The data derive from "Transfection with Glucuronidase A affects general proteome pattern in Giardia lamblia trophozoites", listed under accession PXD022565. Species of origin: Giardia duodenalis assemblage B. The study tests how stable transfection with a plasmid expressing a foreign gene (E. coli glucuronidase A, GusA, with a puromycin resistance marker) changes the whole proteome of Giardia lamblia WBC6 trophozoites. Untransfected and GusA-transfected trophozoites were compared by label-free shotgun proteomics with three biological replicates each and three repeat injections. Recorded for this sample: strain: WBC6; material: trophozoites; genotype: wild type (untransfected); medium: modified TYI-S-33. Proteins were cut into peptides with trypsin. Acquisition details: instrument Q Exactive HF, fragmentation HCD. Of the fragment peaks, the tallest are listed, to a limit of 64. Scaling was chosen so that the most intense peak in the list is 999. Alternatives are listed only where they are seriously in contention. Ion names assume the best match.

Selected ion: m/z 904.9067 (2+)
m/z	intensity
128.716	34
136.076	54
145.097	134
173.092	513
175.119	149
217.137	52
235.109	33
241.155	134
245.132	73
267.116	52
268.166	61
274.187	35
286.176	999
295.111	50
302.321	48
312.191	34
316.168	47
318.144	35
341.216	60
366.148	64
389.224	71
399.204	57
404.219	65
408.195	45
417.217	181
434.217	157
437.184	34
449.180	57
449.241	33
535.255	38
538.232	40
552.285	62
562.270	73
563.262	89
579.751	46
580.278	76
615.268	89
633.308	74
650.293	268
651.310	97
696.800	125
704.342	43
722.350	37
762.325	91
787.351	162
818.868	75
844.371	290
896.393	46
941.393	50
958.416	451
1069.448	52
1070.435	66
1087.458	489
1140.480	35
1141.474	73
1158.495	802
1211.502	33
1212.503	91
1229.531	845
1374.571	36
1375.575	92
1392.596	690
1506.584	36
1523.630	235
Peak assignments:
175.119 → y1
274.187 → y2
434.217 → y3
563.262 → y4
650.293 → y5
787.351 → y6
844.371 → y7
958.416 → y8
1087.458 → y9
1158.495 → y10
579.751 → y10^2
1229.531 → y11
615.268 → y11^2
1392.596 → y12
696.800 → y12^2
1523.630 → y13
762.325 → y13^2
818.868 → y14^2
173.092 → b2
286.176 → b3
417.217 → b4
580.278 → b5
651.310 → b6
722.350 → b7
941.393 → y8-NH3
1069.448 → y9-H2O
1070.435 → y9-NH3
1140.480 → y10-H2O
1141.474 → y10-NH3
1212.503 → y11-NH3
268.166 → b3-H2O
399.204 → b4-H2O
562.270 → b5-H2O
633.308 → b6-H2O
704.342 → b7-H2O
145.097 → a2
389.224 → a4
552.285 → a5
896.393 → precursor-NH3^2
217.137 → int. LM-CO
235.109 → int. YA
245.132 → int. LM
267.116 → int. MY-CO
295.111 → int. MY
316.168 → int. ALM
366.148 → int. MYA
408.195 → int. LMY
437.184 → int. MYAA
136.076 → imm. Y
Peptide: TALMYAAENGHSEC(cam)VR [firm, 99%]
Modified residues: carbamidomethylation on C14
Chemical formula: C74H117N23O26S2
Monoisotopic mass: 1807.7982 Da
Precursor mass error: +0.4 ppm
Bond coverage: 14 of 15
Protein: Protein 21.1 (QR46_0232, A0A132P0C5)
Location: 669-684
Neutral mass: 1807.799 Da
Order not shown by the fragments: T1-A2